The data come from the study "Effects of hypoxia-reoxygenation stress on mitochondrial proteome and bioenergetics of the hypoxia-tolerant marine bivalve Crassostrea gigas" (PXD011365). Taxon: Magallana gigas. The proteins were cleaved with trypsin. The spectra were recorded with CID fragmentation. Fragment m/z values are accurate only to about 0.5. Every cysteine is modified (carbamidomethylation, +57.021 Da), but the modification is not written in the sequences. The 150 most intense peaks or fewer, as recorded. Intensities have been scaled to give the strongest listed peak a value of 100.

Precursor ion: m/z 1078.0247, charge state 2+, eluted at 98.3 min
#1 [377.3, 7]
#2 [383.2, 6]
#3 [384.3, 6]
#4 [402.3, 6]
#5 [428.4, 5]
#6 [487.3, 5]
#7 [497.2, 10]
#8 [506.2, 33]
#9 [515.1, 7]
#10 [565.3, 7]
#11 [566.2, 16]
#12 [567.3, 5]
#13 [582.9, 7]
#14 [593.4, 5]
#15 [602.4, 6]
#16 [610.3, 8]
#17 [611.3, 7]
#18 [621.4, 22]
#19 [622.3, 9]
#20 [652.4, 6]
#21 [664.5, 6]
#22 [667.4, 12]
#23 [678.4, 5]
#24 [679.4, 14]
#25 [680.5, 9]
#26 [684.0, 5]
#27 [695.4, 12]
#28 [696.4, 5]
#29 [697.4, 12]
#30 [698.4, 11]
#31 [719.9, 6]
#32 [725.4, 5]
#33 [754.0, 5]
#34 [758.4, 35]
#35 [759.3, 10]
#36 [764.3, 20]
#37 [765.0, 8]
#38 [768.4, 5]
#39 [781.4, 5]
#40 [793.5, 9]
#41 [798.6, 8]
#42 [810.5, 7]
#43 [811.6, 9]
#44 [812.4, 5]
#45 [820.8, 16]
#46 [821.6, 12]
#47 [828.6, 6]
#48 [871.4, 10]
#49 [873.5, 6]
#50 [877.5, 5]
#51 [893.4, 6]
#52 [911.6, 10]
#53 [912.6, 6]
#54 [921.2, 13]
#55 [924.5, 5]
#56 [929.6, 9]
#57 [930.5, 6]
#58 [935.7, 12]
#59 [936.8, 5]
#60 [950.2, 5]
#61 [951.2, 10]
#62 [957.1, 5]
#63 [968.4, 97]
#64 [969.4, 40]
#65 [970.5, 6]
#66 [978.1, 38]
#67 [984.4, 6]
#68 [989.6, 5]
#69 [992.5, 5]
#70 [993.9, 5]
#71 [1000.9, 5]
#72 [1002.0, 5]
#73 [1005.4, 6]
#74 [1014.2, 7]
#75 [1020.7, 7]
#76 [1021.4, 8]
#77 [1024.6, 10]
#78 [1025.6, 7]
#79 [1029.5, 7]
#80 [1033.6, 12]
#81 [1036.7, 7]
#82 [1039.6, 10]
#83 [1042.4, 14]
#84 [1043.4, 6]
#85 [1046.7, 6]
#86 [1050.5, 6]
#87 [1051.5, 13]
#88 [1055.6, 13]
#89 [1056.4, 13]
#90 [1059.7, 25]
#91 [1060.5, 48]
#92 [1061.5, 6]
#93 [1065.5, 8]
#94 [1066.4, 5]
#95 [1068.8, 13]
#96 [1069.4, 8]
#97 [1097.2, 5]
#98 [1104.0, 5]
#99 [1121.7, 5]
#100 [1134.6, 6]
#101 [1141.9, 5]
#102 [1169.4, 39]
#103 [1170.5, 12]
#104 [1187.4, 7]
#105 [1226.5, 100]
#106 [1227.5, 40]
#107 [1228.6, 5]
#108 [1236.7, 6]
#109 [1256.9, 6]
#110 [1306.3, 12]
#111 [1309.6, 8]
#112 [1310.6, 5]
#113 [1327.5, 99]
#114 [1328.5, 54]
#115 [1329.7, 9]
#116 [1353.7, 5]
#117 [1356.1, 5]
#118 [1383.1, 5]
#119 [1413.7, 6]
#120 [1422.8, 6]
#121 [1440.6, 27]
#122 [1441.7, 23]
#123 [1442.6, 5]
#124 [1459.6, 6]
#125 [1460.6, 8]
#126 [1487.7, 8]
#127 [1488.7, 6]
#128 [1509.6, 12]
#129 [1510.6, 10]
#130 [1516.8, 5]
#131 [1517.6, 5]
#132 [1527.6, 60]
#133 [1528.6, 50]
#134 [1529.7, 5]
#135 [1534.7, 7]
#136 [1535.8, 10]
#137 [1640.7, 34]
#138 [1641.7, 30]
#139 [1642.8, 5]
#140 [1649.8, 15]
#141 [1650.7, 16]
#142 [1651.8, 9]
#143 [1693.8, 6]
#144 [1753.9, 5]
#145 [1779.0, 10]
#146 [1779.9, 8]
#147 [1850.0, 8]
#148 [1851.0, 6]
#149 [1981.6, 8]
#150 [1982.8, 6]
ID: AENSIISLTGSNPLHDEAMR (prob. 99%)
Formula: C89H147N27O33S
Monoisotopic mass: 2154.0375 Da
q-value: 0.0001
Order not shown by the fragments: S11-N12, E17-R20
Annotated peaks:
b(5)-H2O+	497.2
y(4)+	506.2
b(5)+	515.1
b(6)-H2O+	610.3
y(5)+	621.4
y(5)+ iso1	622.3
b(7)-H2O+	697.4
y(6)+	758.4
y(6)+ iso1	759.3
y(14)++	764.3
b(8)-H2O+	810.5
y(15)++	820.8
y(7)+	871.4
y(16)++	877.5
y(17)++	921.2
y(8)+	968.4
y(8)+ iso1	969.4
y(18)++	978.1
y(19)-H2O++	1033.6
y(19)++	1042.4
p-H2O++	1068.8
y(10)+	1169.4
b(12)+	1187.4
y(11)+	1226.5
y(11)+ iso1	1227.5
y(12)-H2O+	1309.6
y(12)+	1327.5
y(12)+ iso1	1328.5
y(13)+	1440.6
y(13)+ iso1	1441.7
y(14)-H2O+	1509.6
b(15)-NH3+	1517.6
y(14)+	1527.6
y(14)+ iso1	1528.6
b(15)+	1534.7
y(15)+	1640.7
y(15)+ iso1	1641.7
b(16)+	1649.8
b(16)+ iso1	1650.7
y(16)+	1753.9